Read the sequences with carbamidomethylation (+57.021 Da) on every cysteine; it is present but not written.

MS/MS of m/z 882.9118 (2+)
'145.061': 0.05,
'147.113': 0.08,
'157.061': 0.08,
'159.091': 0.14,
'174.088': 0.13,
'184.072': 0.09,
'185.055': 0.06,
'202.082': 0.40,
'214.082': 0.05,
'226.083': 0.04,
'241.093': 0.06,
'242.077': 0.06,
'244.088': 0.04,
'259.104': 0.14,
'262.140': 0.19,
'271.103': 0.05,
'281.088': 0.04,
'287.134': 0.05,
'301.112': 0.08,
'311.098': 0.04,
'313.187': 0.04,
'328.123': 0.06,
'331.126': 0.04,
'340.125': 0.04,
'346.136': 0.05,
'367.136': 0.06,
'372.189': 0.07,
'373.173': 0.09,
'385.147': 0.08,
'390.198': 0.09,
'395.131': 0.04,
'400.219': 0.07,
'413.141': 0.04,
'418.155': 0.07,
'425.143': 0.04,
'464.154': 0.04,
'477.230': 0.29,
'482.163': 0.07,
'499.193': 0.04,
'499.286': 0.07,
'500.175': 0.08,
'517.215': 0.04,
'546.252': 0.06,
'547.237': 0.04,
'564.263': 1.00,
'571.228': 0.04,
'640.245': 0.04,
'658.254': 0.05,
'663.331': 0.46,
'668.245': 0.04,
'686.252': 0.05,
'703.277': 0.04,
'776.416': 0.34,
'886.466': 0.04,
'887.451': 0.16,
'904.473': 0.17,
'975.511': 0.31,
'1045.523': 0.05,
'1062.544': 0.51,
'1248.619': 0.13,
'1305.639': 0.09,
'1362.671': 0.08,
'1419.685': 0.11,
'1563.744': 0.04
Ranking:
- NSGSGGGWSAQLVSSQDK (confidence 99%)
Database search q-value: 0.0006
Protein match: protein-glutamine gamma-glutamyltransferase (TGM3, F6YMM5)
Termini: one end was not made by the enzyme
Annotated peaks:
'145.061': 0.05 (int(SG)),
'147.113': 0.08 (y1),
'157.061': 0.08 (unknown),
'159.091': 0.14 (imm(W)),
'174.088': 0.13 (a2),
'184.072': 0.09 (b2-H2O),
'185.055': 0.06 (b2-NH3),
'202.082': 0.40 (b2),
'214.082': 0.05 (unknown),
'226.083': 0.04 (unknown),
'241.093': 0.06 (b3-H2O),
'242.077': 0.06 (b3-NH3),
'244.088': 0.04 (unknown),
'259.104': 0.14 (b3),
'262.140': 0.19 (y2),
'271.103': 0.05 (unknown),
'281.088': 0.04 (unknown),
'287.134': 0.05 (int(SAQ)),
'301.112': 0.08 (unknown),
'311.098': 0.04 (unknown),
'313.187': 0.04 (int(AQL)),
'328.123': 0.06 (b4-H2O),
'331.126': 0.04 (int(SQD)),
'340.125': 0.04 (unknown),
'346.136': 0.05 (b4),
'367.136': 0.06 (unknown),
'372.189': 0.07 (y3-H2O),
'373.173': 0.09 (y3-NH3),
'385.147': 0.08 (b5-H2O),
'390.198': 0.09 (y3),
'395.131': 0.04 (unknown),
'400.219': 0.07 (int(SAQL)),
'413.141': 0.04 (unknown),
'418.155': 0.07 (int(SSQD)),
'425.143': 0.04 (unknown),
'464.154': 0.04 (unknown),
'477.230': 0.29 (y4),
'482.163': 0.07 (unknown),
'499.193': 0.04 (b7-H2O),
'499.286': 0.07 (unknown),
'500.175': 0.08 (b7-NH3),
'517.215': 0.04 (unknown),
'546.252': 0.06 (y5-H2O),
'547.237': 0.04 (y5-NH3),
'564.263': 1.00 (y5),
'571.228': 0.04 (unknown),
'640.245': 0.04 (unknown),
'658.254': 0.05 (unknown),
'663.331': 0.46 (y6),
'668.245': 0.04 (unknown),
'686.252': 0.05 (b8-NH3),
'703.277': 0.04 (b8),
'776.416': 0.34 (y7),
'886.466': 0.04 (y8-H2O),
'887.451': 0.16 (y8-NH3),
'904.473': 0.17 (y8),
'975.511': 0.31 (y9),
'1045.523': 0.05 (y10-NH3),
'1062.544': 0.51 (y10),
'1248.619': 0.13 (y11),
'1305.639': 0.09 (y12),
'1362.671': 0.08 (y13),
'1419.685': 0.11 (y14),
'1563.744': 0.04 (y16)

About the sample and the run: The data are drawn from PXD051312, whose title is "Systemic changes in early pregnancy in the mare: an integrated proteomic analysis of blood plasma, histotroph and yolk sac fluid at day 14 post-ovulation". Sample source (organism): Equus caballus. Plasma lysed in Na2CO3 with inhibitors, sonicated, urea/thiourea denatured, reduced (DTT), alkylated (iodoacetamide), Lys-C/trypsin digested, lipids precipitated with formic acid, desalted; processed in batches of 12; LC-MS/MS on Orbitrap (Exactive Plus / Exploris 480). Protein digestion was performed with trypsin. Fragment ions were generated by HCD.